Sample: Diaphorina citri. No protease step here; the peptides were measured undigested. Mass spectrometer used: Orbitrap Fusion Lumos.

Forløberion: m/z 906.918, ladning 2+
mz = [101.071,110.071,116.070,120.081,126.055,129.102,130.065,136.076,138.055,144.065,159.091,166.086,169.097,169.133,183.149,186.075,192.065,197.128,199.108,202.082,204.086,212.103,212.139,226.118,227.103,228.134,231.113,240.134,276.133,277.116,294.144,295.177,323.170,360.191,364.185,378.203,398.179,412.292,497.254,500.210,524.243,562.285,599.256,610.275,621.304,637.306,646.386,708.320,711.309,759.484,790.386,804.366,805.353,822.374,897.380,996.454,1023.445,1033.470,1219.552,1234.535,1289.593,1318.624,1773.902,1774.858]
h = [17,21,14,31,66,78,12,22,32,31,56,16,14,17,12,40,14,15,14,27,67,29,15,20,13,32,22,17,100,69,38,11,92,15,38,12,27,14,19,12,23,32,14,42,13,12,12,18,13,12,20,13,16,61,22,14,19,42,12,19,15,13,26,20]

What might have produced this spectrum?
SNPPQPSNSNPNWVQF
Match confidence: 0.99

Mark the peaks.
immonium Q 101.071; immonium F 120.081; immonium W 159.091; y1 166.086; b2 202.082; y2-H2O 276.133; y2-NH3 277.116; y2 294.144; internal-PPQ 323.170; internal-PNW 398.179; internal-PNWV 497.254; internal-PSNSN 500.210; b5 524.243; b6 621.304; b7 708.320; y6 790.386; b8-H2O 804.366; b8-NH3 805.353; b8 822.374; b10 1023.445; b12 1234.535; y11 1289.593

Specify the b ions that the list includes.
b2, b5, b6, b7, b8, b10 and b12.